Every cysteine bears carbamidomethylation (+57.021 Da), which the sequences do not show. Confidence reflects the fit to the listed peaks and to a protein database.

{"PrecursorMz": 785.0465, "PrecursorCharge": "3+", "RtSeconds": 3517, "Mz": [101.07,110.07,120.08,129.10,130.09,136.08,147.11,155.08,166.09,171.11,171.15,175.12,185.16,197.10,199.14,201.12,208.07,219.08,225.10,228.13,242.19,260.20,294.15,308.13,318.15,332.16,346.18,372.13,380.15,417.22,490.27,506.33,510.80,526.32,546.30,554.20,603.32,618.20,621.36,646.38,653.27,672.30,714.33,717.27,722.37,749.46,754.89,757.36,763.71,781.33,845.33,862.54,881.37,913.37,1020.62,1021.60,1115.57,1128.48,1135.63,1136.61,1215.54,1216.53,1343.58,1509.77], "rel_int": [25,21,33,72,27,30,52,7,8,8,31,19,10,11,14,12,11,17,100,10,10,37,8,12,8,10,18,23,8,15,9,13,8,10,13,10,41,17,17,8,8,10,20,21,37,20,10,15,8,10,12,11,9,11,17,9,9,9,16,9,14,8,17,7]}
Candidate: SHM[+15.9949]MDVQGSTQDSAIKDFVLK (prob. 0.95)
Modifications: oxidation on M3; Chemical formula: C99H161N27O35S2; Precursor error: +3.7 ppm; Bonds covered: 13 of 20; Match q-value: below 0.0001; Precursor neutral mass: 2352.118 Da; Order not shown by the fragments: S1-H2, M4-D5, G8-Q11, S13-A14, F18-V19
Assigned peaks: 225.10 -> b2; 129.10 -> y1-H2O; 147.11 -> y1; 260.20 -> y2; 120.08 -> immonium F; 130.09 -> y1-NH3; 101.07 -> immonium Q; 372.13 -> b3; 110.07 -> immonium H; 717.27 -> b6; 749.46 -> y6; 621.36 -> y5; 618.20 -> b5; 1020.62 -> y9; 1135.63 -> y10; 506.33 -> y4; 308.13 -> b3-CH4SO; 845.33 -> b7; 862.54 -> y7; 197.10 -> a2; 242.19 -> y2-H2O; 754.89 -> y14++; 228.13 -> int(VQ); 781.33 -> b7-CH4SO; 554.20 -> b5-CH4SO; 490.27 -> int(KDFV); 653.27 -> b6-CH4SO; 510.80 -> y9++; 763.71 -> parent-CH4SO+++

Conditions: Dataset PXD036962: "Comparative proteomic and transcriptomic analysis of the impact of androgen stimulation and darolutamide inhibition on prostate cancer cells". The sample was obtained from Homo sapiens. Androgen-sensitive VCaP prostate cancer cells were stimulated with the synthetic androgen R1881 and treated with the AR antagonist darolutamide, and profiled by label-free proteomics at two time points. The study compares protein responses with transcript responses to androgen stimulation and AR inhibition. Recorded for this sample: strain: VCaP; material: prostate cancer cell line. Proteolysis: trypsin. Acquisition: HCD on Q Exactive Plus.